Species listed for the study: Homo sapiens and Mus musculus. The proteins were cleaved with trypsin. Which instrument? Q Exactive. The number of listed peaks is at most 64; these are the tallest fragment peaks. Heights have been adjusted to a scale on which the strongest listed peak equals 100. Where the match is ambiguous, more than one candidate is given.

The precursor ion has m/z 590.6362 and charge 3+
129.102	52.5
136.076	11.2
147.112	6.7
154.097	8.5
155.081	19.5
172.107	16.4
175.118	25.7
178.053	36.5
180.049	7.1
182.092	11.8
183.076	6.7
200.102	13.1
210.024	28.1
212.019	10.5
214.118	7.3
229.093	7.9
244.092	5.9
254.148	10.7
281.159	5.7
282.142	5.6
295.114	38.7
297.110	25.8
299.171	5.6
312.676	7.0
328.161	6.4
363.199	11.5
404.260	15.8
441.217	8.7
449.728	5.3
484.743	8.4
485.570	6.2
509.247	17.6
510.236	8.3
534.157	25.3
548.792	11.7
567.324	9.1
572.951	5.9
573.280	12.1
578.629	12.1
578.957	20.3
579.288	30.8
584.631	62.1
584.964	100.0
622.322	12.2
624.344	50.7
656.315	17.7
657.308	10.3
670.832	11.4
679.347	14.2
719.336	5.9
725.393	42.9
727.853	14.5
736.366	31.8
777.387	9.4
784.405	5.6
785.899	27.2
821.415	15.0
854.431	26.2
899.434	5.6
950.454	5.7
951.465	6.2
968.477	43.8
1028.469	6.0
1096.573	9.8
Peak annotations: 175.12: y1 +R; 404.26: y3 +TK; 567.32: y4 +Y; 624.34: y5 +G; 312.68: y5^2+; 725.39: y6 +T; 363.20: y6^2+; 854.43: y7 +E; 968.48: y8 +N; 484.74: y8^2+; 1096.57: y9 +K; 548.79: y9^2+; 622.32: y10^2+ +F; 679.35: y11^2+ +N; 736.37: y12^2+ +N; 785.90: y13^2+ +V; 821.42: y14^2+ +A; 200.10: b2 +QA; 299.17: b3 +V; 670.83: y11-17^2+; 727.85: y12-17^2+; 777.39: y13-17^2+; 182.09: b2-18; 183.08: b2-17; 281.16: b3-18; 282.14: b3-17; 509.25: b5-18; 656.32: b6-18; 784.41: b7-18; 899.43: b8-17; 449.73: b8-18^2+; 1028.47: b9-17; 172.11: a2; 584.63: prec-18^3+; 584.96: prec-17^3+; 214.12: int. VN; 229.09: int. NN; 244.09: int. NE; 328.16: int. VNN; 136.08: immonium Y
Ranked matches: {"QAVNNFKNETGYTKR": "confident"}
Mods: none
Formula: C76H120N24O25
Monoisotopic mass: 1768.8856 Da
Bonds covered: 13 of 14
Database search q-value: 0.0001